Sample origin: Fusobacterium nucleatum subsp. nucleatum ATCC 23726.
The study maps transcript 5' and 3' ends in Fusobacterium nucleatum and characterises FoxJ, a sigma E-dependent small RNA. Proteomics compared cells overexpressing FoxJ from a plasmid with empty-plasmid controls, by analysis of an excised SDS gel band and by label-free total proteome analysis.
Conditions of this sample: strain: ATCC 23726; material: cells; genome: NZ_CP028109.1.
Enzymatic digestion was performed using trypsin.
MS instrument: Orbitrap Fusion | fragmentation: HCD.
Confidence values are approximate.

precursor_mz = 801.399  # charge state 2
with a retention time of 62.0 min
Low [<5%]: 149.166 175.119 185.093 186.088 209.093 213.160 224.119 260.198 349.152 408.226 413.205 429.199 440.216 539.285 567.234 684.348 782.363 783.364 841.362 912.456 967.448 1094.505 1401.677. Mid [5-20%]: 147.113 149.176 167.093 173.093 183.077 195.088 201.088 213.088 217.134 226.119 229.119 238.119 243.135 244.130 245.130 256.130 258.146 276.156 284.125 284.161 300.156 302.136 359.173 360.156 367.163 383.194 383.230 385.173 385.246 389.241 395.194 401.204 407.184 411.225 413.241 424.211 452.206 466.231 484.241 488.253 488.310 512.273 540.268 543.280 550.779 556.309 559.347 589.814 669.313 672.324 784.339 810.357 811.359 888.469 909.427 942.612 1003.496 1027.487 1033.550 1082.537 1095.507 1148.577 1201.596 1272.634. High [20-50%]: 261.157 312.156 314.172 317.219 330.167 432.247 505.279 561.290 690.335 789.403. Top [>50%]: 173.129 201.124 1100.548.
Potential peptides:
1. TVEATPDVVEEDGIK - confident, 99%
Modified residues: none
Calculated mass: 1600.7832 Da
Matched intensity: 59%
Protein: Translation initiation factor IF-2 (infB, Q8R5Z1)
Stretches of unproven order: T1-V2
Peaks accounted for:
y1+: 147.113
internal-AT: 173.093
a2+: 173.129
internal-EA-H2O: 183.077
internal-PD-CO: 185.093
internal-EA: 201.088
b2+: 201.124
internal-PD: 213.088
internal-VE: 229.119
y2+: 260.198
internal-EAT-H2O: 284.125
internal-VEA: 300.156
internal-EAT: 302.136
b3-H2O+: 312.156
internal-DVV: 314.172
y3+: 317.219
b3+: 330.167
b4-H2O+: 383.194
internal-ATPD: 385.173
b4+: 401.204
internal-PDVV: 411.225
internal-TPDV: 413.205
y4+: 432.247
b5-H2O+: 484.241
internal-PDVVE: 540.268
y5-H2O+: 543.280
y10++: 550.779
y5+: 561.290
internal-PDVVEE: 669.313
y6-H2O+: 672.324
y6+: 690.335
y7+: 789.403
y8+: 888.469
y9+: 1003.496
y10-H2O+: 1082.537
y10+: 1100.548
y11+: 1201.596
y12+: 1272.634
y13+: 1401.677